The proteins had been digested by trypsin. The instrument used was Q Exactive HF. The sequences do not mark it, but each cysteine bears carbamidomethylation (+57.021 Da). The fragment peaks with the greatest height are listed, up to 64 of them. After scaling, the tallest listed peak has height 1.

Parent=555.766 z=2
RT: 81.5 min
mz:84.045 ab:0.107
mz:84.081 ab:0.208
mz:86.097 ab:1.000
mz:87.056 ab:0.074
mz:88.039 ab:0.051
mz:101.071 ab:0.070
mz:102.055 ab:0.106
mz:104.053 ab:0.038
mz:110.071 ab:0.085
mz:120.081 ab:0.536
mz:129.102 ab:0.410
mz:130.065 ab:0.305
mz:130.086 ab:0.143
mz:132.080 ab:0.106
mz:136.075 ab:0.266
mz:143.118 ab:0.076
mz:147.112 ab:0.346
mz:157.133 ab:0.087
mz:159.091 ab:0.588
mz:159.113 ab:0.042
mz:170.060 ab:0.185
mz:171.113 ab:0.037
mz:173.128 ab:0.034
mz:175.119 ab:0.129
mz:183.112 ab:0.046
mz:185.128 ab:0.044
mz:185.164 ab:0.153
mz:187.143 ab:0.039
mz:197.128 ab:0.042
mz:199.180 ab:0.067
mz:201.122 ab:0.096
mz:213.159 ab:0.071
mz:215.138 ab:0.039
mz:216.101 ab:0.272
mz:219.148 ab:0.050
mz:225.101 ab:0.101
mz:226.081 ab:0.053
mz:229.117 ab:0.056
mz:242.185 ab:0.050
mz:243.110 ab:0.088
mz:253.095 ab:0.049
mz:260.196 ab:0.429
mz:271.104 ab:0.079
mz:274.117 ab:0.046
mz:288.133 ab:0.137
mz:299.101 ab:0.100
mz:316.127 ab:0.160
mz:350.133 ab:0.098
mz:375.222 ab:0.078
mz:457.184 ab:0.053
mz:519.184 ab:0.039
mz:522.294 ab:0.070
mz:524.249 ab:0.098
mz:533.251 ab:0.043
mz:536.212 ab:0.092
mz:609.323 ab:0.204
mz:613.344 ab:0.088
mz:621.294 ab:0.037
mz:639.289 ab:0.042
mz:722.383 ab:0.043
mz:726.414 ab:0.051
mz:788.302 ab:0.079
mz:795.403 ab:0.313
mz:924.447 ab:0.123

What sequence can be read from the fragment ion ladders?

Taking the precursor at m/z 555.766 with its charge of 2+, we get a neutral mass of 1109.517 Da.

From a start of water plus a proton (19.018), the y ions read from the C-terminal end:
y1 147.112: +128.094 = K
y2 260.196: +113.084 = L/I
y3 375.222: +115.026 = D
y4 522.294: +147.072 = F
y5 609.323: +87.029 = S
y6 795.403: +186.080 = W
y7 924.447: +129.044 = E
Remaining mass between the last y ion and MH+: 186.08 = W

With a calculated mass of 1109.518 Da, WEWSFDIK is the matched peptide. The ladders do not distinguish L from I.

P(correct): 99%
Assigned peaks: immonium L/I 86.10 | immonium W 159.09 | immonium F 120.08 | y2 260.20 | y1-H2O 129.10 | y1 147.11 | y6 795.40 | immonium K-NH3 84.08 | y5 609.32 | b2 316.13 | y1-NH3 130.09 | a2 288.13 | y7 924.45 | immonium E-H2O 84.05 | immonium E 102.06 | internal SFD 350.13 | internal DI-CO 201.12 | internal WSFD 536.21 | y3 375.22 | y4 522.29 | internal DI 229.12 | immonium D 88.04 | y2-H2O 242.19 | internal WS 274.12